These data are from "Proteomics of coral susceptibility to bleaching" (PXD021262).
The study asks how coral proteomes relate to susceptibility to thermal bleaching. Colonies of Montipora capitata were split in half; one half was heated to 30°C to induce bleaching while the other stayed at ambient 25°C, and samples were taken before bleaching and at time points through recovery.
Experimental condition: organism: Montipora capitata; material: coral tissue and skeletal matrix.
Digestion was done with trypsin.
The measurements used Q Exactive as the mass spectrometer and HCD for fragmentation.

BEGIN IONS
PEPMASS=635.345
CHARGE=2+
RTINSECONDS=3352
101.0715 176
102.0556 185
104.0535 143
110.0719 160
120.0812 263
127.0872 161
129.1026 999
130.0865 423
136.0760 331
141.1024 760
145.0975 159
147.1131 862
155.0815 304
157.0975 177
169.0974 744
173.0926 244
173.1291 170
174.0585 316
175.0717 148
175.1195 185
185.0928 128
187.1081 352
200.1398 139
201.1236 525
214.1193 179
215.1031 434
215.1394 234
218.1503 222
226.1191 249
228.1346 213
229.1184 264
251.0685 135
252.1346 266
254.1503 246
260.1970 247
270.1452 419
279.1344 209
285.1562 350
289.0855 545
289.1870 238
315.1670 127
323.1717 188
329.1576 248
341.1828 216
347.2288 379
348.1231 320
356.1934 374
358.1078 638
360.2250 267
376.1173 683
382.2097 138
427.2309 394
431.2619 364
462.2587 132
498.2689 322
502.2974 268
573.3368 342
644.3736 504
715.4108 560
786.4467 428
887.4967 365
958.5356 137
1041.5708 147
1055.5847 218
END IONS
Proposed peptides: {"AEPVSAAAAAAAAAK": 0.99}
Molecular formula: C54H92N16O19 | Theoretical neutral mass: 1268.6725 Da | Cleavages seen: 10 of 14 | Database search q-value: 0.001 | Order not shown by the fragments: A1-S5
Peak annotations: y(1) 147.1131 | y(2) 218.1503 | y(3) 289.1870 | y(4) 360.2250 | y(5) 431.2619 | y(6) 502.2974 | y(7) 573.3368 | y(8) 644.3736 | y(9) 715.4108 | y(10) 786.4467 | y(1)-H2O 129.1026 | y(1)-NH3 130.0865 | y(2)-H2O 200.1398 | y(2)-NH3 201.1236 | a(2) 173.0926 | a(3) 270.1452 | internal-AAA 214.1193 | internal-AAAA 285.1562 | imm E 102.0556